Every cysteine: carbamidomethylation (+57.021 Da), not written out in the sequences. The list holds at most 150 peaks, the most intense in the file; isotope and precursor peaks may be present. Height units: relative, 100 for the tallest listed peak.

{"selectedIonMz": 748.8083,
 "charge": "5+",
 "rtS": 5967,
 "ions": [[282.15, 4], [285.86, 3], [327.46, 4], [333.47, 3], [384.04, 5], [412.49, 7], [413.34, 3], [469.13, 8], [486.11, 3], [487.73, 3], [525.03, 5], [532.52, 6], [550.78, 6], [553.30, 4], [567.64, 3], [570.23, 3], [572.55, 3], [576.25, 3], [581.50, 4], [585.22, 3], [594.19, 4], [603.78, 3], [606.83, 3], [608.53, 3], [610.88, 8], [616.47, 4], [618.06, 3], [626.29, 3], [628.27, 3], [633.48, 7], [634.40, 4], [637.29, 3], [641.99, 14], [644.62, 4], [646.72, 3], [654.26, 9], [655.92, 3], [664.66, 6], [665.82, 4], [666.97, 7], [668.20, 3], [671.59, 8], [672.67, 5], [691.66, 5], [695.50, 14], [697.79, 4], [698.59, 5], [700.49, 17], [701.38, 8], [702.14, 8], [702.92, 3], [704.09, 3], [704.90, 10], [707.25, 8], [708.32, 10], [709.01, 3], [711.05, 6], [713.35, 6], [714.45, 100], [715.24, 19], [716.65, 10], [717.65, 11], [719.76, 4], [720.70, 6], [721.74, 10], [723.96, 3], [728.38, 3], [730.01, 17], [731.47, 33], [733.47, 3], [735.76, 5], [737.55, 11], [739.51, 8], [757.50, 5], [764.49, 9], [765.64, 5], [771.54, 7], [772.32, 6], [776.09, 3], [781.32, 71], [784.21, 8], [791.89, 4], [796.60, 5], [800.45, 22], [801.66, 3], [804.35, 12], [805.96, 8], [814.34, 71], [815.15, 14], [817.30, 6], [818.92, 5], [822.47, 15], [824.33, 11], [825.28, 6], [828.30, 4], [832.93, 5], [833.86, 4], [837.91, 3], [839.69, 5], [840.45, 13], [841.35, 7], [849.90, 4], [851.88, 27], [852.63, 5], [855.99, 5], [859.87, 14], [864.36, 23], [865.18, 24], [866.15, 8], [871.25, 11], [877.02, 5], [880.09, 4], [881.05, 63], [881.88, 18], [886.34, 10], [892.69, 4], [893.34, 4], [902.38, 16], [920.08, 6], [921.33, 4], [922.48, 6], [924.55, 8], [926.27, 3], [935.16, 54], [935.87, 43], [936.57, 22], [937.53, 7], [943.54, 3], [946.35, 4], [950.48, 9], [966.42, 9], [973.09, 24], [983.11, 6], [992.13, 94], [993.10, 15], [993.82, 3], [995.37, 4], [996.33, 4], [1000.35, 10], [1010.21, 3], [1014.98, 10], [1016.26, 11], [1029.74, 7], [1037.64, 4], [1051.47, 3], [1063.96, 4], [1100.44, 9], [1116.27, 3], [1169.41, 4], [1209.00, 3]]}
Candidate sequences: {"TALPAAELGLYSLVLSGALAYAGRGLLEASQDGAHRK": "very likely, 90%"}
Modified residues: none
Theoretical neutral mass: 3739.0057 Da
Precursor mass error: -0.2 ppm
Share of listed intensity explained: 36%
Precursor neutral mass: 3739.005 Da
Order taken from the database: T1-E7, S12-L13, L15-S16, A20-K37
Peak annotations: 950.48 y18++; 695.50 y20+++; 714.45 y21+++; 781.32 y23+++; 814.34 y24+++; 881.05 y26+++; 935.16 y27+++; 973.09 y28+++; 992.13 y29+++; 654.26 b7; 824.33 b9; 1100.44 b11; 864.36 b18++; 825.28 b9 M+1

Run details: Cleavage enzyme: trypsin. Fragmentation: CID. Fragment tolerance: 0.5 m/z.